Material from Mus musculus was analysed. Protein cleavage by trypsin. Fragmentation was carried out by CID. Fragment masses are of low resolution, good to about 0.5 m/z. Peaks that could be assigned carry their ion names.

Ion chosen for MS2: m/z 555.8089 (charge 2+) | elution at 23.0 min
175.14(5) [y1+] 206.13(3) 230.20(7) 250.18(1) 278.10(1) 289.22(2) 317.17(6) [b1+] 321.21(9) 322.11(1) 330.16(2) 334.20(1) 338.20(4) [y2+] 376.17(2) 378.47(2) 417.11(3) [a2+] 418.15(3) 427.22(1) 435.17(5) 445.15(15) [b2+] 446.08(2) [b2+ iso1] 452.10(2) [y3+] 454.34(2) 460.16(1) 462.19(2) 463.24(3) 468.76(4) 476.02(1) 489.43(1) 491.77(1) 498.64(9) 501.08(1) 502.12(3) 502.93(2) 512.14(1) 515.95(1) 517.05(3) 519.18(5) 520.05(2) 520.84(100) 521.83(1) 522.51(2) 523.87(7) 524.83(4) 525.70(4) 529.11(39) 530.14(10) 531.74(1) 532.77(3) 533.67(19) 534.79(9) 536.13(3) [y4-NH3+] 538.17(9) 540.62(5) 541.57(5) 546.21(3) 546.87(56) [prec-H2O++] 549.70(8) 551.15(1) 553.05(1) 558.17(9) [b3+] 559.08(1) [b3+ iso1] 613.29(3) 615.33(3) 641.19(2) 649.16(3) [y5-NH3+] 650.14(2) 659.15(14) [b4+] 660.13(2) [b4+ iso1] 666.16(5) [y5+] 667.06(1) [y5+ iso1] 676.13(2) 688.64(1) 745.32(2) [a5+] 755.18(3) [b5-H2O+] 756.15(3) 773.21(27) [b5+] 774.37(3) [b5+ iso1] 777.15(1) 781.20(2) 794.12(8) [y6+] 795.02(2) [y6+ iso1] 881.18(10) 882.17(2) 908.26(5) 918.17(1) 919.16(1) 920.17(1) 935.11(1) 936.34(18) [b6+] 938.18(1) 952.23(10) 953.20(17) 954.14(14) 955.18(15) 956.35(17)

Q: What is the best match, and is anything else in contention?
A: [+229.1629]-SQITNYR (98%)

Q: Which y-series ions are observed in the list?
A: y1, y2, y3, y5 and y6.

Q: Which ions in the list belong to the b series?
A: b1, b2, b3, b4, b5 and b6.